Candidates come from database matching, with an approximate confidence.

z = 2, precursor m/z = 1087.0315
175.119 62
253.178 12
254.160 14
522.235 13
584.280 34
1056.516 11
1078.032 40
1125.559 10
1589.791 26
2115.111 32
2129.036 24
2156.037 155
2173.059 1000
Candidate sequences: {"RPNTDELGLEQVGIEMTDR": 0.90}
Mods: none
Elemental formula: C89H149N27O34S
Mass error: +0.2 ppm
Matched intensity: 84%
Bond coverage: 5 of 18
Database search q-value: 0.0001
Protein's organism: Bacillus subtilis
Annotation:
mz,ion
175.12,y(1)
522.24,y(4)
1589.79,y(14)
254.16,b(2)
584.28,b(5)
1125.56,b(10)
1078.03,parent-H2O^2
2173.06,parent

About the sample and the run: The biological source of the sample is Bacillus subtilis subsp. subtilis str. 168. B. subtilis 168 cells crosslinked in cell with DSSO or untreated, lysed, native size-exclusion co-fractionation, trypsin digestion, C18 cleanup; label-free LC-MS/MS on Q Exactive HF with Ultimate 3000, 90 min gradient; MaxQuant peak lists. Conditions of this sample: strain: 168. Enzymatic digestion was performed using trypsin.